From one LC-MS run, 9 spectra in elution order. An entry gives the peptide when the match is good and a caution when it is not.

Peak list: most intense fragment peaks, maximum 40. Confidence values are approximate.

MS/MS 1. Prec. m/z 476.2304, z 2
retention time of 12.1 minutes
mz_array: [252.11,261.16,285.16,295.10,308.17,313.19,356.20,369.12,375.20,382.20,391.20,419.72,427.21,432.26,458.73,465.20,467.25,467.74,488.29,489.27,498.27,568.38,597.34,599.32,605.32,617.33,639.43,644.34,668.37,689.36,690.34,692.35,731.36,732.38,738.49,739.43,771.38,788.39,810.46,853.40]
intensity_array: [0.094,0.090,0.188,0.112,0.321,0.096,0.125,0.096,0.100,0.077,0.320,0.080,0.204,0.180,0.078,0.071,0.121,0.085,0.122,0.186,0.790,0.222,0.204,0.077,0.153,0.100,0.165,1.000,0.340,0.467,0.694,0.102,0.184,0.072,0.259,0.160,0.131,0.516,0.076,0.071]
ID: YGNELEAR
Certainty: good, 90%
Cleavages seen: 5 of 7 | Source protein: SWIM zinc finger domain protein (MXAN_0141, Q1DFZ9)
Marked peaks: {"y3+": 375.20, "y4+": 488.29, "y5-H2O+": 599.32, "y5+": 617.33, "y6+": 731.36, "y7+": 788.39}
Apparently also in the isolation window: AAAAAVPPER, 2+, precursor 476.76. Ions: b4+ 285.16, b5+ 356.20, y4+ 498.27, y5+ 597.34, y6+ 668.37, y8+ 810.46

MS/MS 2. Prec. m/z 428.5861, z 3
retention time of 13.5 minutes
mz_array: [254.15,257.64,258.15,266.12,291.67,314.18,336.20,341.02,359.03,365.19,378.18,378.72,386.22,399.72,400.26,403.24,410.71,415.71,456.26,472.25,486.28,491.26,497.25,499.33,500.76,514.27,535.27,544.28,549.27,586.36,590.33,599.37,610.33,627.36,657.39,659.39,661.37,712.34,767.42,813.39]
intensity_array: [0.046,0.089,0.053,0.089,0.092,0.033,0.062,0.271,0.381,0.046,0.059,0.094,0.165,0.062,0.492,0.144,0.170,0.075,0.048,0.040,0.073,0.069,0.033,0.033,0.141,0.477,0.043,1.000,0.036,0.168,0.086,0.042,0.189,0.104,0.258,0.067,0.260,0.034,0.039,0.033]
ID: RTQQIASVPVGK
Certainty: firm, 99%
Cleavages seen: 7 of 11 | Source protein: ATP synthase subunit alpha (atpA, Q1CWT2)
Marked peaks: {"internal PVG": 254.15, "b4++": 257.64, "b2+": 258.15, "b5++": 314.18, "b3+": 386.22, "y4+": 400.26, "a4+": 486.28, "b4-NH3+": 497.25, "y5+": 499.33, "b4+": 514.27, "y6+": 586.36, "a5+": 599.37, "b5-NH3+": 610.33, "b5+": 627.36, "y7+": 657.39, "b7-H2O+": 767.42}

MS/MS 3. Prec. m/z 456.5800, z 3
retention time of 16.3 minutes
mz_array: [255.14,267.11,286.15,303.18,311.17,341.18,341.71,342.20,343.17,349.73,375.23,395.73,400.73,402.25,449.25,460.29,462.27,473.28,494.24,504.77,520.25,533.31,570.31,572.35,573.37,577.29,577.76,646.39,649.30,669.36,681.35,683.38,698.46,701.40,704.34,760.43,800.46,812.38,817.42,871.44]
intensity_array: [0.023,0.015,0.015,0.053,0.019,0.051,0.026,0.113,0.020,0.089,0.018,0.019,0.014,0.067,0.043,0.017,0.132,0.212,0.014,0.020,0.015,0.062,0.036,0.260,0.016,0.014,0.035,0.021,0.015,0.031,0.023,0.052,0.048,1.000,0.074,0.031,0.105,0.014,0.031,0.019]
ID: EVLEHNLASTVR
Certainty: firm, 99%
Cleavages seen: 8 of 11 | Source protein: Putative endonuclease Z1 domain-containing protein (MXAN_3602, Q1D6D3)
Marked peaks: {"b3+": 342.20, "y3+": 375.23, "y8++": 449.25, "y4+": 462.27, "internal LEHN": 494.24, "y9-H2O++": 504.77, "y5+": 533.31, "y10++": 570.31, "y6+": 646.39, "b6-H2O+": 704.34, "y7+": 760.43, "b7-H2O+": 817.42}

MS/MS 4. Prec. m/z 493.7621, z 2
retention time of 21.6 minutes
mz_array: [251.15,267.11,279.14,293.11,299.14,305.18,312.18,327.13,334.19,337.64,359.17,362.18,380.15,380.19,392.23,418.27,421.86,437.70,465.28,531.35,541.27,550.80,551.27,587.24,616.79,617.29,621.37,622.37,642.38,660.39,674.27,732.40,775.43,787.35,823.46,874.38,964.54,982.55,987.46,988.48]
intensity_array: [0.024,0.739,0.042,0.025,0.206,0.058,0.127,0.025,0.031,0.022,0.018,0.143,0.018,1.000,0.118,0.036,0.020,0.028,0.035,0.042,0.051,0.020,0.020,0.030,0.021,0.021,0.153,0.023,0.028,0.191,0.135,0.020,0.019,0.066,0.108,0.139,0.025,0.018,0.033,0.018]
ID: YYELLSAK
Certainty: firm, 99%
Cleavages seen: 5 of 7 | Source protein: Tyrosine--tRNA ligase (tyrS, Q1D838)
Marked peaks: {"a2+": 299.14, "y3+": 305.18, "b2+": 327.13, "y4+": 418.27, "y5+": 531.35, "y6-H2O+": 642.38, "y6+": 660.39, "y7+": 823.46}
Apparently also in the isolation window: DMMNLSLSC[Carbamidomethyl]DHR, 3+, precursor 493.54. Ions: y2+ 312.18, y4+ 587.24, y5+ 674.27, y6+ 787.35, y7+ 874.38, y8+ 987.46

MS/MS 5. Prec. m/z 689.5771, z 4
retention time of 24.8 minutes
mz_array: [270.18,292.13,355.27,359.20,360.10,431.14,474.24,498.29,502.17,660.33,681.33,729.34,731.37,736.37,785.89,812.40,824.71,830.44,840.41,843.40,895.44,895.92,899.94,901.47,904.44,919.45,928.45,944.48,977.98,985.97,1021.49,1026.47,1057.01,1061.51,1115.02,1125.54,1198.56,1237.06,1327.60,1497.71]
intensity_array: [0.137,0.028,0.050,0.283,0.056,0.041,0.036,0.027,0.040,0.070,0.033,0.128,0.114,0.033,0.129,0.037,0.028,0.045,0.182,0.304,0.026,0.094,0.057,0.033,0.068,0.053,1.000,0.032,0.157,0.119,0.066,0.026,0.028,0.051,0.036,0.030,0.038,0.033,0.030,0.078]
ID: AVIDEDAAYQGGVQHAADHAFWVER
Certainty: good, 90%
Cleavages seen: 8 of 24 | Source protein: Non-ribosomal peptide synthase MxcG (MXAN_3643, Q1D693)
Marked peaks: {"y18+++": 681.33, "y5+": 736.37, "y22+++": 824.71, "y15++": 840.41, "y16-H2O++": 895.44, "y16-NH3++": 895.92, "y16++": 904.44, "y7+": 944.48, "y17++": 985.97, "y18++": 1021.49, "y19++": 1057.01}
Apparently also in the isolation window: IVGIDLGTTHC[Carbamidomethyl]AVASVDPSR, 3+, precursor 690.02. Ions: b3+ 270.18, y3+ 359.20, y4+ 474.24, b5+ 498.29, y6+ 660.33, y7+ 731.37, y8+ 830.44, y9+ 901.47, y10+ 1061.51, y11+ 1198.56

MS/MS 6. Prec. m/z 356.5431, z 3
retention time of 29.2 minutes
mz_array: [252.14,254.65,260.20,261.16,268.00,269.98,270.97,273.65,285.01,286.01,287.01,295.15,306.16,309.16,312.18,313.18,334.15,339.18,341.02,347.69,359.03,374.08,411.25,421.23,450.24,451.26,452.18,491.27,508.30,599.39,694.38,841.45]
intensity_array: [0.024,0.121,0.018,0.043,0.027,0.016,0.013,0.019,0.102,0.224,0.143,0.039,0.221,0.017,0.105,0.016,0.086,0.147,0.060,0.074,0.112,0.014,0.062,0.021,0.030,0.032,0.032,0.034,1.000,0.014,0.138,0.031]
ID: LLFWPVHR
Certainty: firm, 99%
Cleavages seen: 5 of 7 | Source protein: Long-chain-fatty-acid CoA ligase (MXAN_1528, Q1DC43)
Marked peaks: {"y4++": 254.65, "internal LF": 261.16, "y2-NH3+": 295.15, "internal FW-CO": 306.16, "y2+": 312.18, "internal FW": 334.15, "y5-NH3++": 339.18, "y5++": 347.69, "y3+": 411.25, "y6++": 421.23, "y4-NH3+": 491.27, "y4+": 508.30, "y5+": 694.38, "y6+": 841.45}

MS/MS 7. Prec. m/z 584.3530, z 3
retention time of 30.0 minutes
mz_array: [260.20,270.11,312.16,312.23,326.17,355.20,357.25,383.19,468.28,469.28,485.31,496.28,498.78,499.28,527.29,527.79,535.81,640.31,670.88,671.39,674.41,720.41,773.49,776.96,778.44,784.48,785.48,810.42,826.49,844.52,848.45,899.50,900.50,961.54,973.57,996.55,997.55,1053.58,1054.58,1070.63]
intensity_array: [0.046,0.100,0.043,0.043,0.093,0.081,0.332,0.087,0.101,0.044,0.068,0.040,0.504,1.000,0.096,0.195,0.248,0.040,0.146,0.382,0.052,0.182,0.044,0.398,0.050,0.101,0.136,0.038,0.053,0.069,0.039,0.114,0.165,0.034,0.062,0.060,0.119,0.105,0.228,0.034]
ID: VVLVGDVRPDIIQSLK
Certainty: good, 90%
Cleavages seen: 6 of 15 | Source protein: CinA-like protein (MXAN_1438, Q1DCC8)
Marked peaks: {"y2+": 260.20, "b3+": 312.23, "b9++": 468.28, "y12++": 670.88, "y13++": 720.41, "y14++": 776.96, "y15++": 826.49}
Apparently also in the isolation window: LGPDIWQPLK, 2+, precursor 583.83. Ions: y3+ 357.25, b4+ 383.19, b5+ 496.28, y5+ 671.39, y6+ 784.48, b7+ 810.42, y7+ 899.50, y8+ 996.55, y9+ 1053.58

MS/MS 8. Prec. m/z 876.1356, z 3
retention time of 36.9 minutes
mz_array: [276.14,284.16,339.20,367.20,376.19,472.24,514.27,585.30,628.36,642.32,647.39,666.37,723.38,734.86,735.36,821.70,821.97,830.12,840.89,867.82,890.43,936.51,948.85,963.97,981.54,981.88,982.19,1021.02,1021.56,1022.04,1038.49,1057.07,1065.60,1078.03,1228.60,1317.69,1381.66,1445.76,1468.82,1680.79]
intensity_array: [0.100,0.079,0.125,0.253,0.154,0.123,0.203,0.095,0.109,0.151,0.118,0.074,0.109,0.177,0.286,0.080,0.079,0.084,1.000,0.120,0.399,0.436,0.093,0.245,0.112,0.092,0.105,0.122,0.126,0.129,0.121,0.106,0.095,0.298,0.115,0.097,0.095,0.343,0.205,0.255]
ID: [Gln->pyro-Glu]-QAAIFAGLPETVPATTLNKVC[Carbamidomethyl]GSGLK
Certainty: tentative, 60%
Competing matches: something unlisted - tentative, 40%
Marked peaks: {"internal FAG": 276.14, "a4+": 339.20, "b4+": 367.20, "b5+": 514.27, "b6+": 585.30, "b7+": 642.32, "y14++": 723.38, "y18++": 936.51, "y20++": 1021.56, "y21++": 1057.07, "y14+": 1445.76}

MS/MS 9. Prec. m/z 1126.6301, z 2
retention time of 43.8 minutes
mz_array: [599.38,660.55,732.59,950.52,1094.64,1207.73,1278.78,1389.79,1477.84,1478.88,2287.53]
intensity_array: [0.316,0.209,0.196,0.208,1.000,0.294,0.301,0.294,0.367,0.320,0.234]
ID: TASGPFTLAQALPLADVPELLK
Certainty: tentative, 60%
Competing matches: something unlisted - tentative, 40%
Marked peaks: {"y5+": 599.38, "y10+": 1094.64, "y11+": 1207.73, "y12+": 1278.78, "y13-NH3+": 1389.79, "y14+": 1477.84}

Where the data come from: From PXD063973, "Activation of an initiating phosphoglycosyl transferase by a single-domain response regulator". The sample comes from Myxococcus xanthus DK 1622. Experimental condition: strain: DK1622 background; material: cells. Digested with trypsin. The measurements used Orbitrap Exploris 480 as the mass spectrometer and HCD for fragmentation.